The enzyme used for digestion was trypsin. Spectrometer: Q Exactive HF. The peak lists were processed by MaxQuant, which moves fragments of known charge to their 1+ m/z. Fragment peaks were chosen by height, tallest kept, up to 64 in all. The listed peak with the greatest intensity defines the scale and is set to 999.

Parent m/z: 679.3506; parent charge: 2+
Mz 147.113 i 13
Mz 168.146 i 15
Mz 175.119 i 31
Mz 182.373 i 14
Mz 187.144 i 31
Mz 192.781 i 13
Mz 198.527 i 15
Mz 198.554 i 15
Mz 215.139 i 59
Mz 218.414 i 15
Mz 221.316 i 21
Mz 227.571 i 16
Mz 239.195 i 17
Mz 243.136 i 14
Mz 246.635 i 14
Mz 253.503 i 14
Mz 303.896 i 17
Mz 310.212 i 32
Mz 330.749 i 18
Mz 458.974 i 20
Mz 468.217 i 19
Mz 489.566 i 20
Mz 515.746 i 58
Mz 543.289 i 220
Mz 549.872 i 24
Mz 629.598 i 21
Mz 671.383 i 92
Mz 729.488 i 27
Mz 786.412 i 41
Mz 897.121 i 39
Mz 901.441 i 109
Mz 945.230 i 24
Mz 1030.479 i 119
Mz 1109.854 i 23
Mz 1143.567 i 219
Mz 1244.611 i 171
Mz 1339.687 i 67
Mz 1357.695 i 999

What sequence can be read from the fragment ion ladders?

The uncharged mass of the precursor at m/z 679.3506 (2+) is 1356.687 Da.

y ladder (C-terminus first), start = water + proton (19.018):
y1 175.119: +156.101 = R
y ion 543.289: +368.170 = residues not identified by this step
y ion 671.383: +128.094 = K
y ion 786.412: +115.029 = D
y ion 901.441: +115.029 = D
y ion 1030.479: +129.038 = E
y ion 1143.567: +113.088 = L/I
y ion 1244.611: +101.044 = T
Beyond the last y ion, up to the whole peptide (MH+): 113.08 = L/I

Result: LTLEDDK[368.170]R, incomplete where a mass is shown. L stands for leucine or isoleucine, which have the same mass.

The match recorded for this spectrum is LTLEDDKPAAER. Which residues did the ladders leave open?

368.170 = PAAE (calculated 368.170)
Total: 1356.689 Da calculated, 1356.687 Da from the precursor.

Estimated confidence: 99%
Matched peaks:
175.119: y1 +R
543.289: y5
671.383: y6 +K
786.412: y7 +D
901.441: y8 +D
1030.479: y9 +E
515.746: y9++
1143.567: y10 +L
1244.611: y11 +T
215.139: b2 +LT
310.212: b3-H2O
187.144: a2
1357.695: p
243.136: internal LE